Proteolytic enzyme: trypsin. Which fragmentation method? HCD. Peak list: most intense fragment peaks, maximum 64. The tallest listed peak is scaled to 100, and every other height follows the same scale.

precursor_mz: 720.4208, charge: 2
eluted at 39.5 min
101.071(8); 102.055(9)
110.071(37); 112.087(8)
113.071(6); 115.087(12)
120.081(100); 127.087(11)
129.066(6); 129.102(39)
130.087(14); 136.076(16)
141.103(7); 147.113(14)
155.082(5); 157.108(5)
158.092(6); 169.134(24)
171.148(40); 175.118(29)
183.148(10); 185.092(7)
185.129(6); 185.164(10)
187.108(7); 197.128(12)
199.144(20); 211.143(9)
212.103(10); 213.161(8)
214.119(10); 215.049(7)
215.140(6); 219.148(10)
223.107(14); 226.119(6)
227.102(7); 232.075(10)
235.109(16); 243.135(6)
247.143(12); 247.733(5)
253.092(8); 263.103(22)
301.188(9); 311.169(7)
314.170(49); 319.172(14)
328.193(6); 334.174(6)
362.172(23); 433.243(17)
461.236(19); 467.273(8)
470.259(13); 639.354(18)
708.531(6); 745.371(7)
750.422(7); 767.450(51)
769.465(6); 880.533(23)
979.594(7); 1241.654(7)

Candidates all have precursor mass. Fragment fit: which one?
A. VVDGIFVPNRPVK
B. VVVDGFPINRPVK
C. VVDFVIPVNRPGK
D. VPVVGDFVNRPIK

C fits best. The b and y ions that match come to 3 for A, 3 for B, 8 for C and 2 for D.

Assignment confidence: confident
Fragment ions: 120.081 immonium F | 767.450 y7 | 314.170 b3 | 171.148 a2 | 129.102 y1-H2O | 880.533 y8 | 362.172 int. VDF | 199.144 b2 | 461.236 b4 | 433.243 a4 | 147.113 y1 | 130.087 y1-NH3 | 301.188 y3 | 467.273 int. PVNR | 112.087 immonium R-NH3 | 311.169 int. PVN | 979.594 y9 | 187.108 y2-NH3 | 750.422 y7-NH3